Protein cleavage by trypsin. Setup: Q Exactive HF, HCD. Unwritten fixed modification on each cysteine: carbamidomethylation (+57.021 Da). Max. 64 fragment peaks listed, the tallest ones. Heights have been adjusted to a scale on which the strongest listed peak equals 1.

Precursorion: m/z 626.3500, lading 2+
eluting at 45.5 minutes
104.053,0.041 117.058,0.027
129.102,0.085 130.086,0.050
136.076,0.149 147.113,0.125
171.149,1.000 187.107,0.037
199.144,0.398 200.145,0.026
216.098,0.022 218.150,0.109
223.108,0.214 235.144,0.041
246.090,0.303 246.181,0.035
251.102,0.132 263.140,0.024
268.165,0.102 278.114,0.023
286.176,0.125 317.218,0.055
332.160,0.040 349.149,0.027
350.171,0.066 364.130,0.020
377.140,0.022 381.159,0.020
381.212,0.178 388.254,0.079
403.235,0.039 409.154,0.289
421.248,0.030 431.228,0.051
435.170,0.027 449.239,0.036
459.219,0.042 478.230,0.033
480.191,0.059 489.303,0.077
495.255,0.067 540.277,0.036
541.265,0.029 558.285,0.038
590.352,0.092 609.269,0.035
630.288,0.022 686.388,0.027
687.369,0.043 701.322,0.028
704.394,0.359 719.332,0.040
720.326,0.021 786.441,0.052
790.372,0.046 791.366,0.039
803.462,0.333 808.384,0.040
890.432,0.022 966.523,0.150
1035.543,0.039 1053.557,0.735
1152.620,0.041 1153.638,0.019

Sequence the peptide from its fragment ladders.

Neutral precursor mass: 1250.685 Da, from m/z 626.3500 at charge 2+.

y ladder from the C-terminus, baseline water + proton = 19.018:
y1 147.113: +128.095 = K
y2 246.181: +99.068 = V
y3 317.218: +71.037 = A
y4 388.254: +71.036 = A
y5 489.303: +101.049 = T
y6 590.352: +101.049 = T
y7 704.394: +114.042 = N
y8 803.462: +99.068 = V
y9 966.523: +163.061 = Y
y10 1053.557: +87.034 = S
y11 1152.620: +99.063 = V
Subtracting the last y ion from MH+: 99.07 = V

b ions in order from the N-terminus, measured from a proton (1.007):
b2 199.144: +198.137 = a gap consistent with V + V
b3 286.176: +87.032 = S
b4 449.239: +163.063 = Y

The matching peptide is VVSYVNTTAAVK; 1250.687 Da is its calculated mass.

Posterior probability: 99%
Fragment matches:
147.113: y1+ +K
246.181: y2+ +V
317.218: y3+ +A
388.254: y4+ +A
489.303: y5+ +T
590.352: y6+ +T
704.394: y7+ +N
803.462: y8+ +V
966.523: y9+ +Y
1053.557: y10+ +S
1152.620: y11+ +V
199.144: b2+ +VV
286.176: b3+ +S
449.239: b4+ +Y
129.102: y1-H2O+
130.086: y1-NH3+
686.388: y7-H2O+
687.369: y7-NH3+
786.441: y8-NH3+
1035.543: y10-H2O+
268.165: b3-H2O+
431.228: b4-H2O+
171.149: a2+
421.248: a4+
187.107: int(VS)
216.098: int(NT)
223.108: int(SY-CO)
235.144: int(YV-CO)
251.102: int(SY)
263.140: int(YV)
332.160: int(VSY-H2O)
350.171: int(VSY)
478.230: int(YVNT)
136.076: imm Y